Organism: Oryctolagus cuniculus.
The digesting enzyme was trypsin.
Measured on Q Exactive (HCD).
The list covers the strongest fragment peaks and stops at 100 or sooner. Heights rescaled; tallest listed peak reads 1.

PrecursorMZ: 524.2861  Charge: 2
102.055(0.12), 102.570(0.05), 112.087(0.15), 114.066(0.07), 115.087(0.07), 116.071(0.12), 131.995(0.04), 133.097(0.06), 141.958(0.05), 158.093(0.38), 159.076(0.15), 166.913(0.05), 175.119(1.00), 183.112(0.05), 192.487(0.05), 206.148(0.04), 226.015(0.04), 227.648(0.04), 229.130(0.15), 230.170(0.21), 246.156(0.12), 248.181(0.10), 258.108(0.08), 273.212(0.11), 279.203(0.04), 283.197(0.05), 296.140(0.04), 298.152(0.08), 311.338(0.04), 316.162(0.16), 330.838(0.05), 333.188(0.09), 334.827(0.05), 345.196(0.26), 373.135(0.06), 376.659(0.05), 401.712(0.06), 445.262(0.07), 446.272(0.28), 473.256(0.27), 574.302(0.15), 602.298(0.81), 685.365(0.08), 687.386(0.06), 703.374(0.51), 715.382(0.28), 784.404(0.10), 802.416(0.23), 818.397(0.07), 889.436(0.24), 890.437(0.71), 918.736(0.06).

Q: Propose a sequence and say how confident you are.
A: (tmt)-DQELSAR [99%]

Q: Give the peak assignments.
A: 102.055: imm E | 112.087: imm R-17 | 158.093: y(1)-17 | 159.076: int. SA | 175.119: y(1) | 229.130: y(2)-17 | 230.170: cleaved tag | 246.156: y(2) | 258.108: int. QE | 316.162: y(3)-17 | 333.188: y(3) | 345.196: b(1) | 445.262: a(2) | 446.272: y(4) | 473.256: b(2) | 574.302: a(3) | 602.298: b(3) | 685.365: y(6)-18 | 687.386: a(4) | 703.374: y(6) | 715.382: b(4) | 784.404: b(5)-18 | 802.416: b(5)

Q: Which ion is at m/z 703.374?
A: Assignment for m/z 703.374: y(6), i.e. the last 6 residues (QELSAR), charge 1+.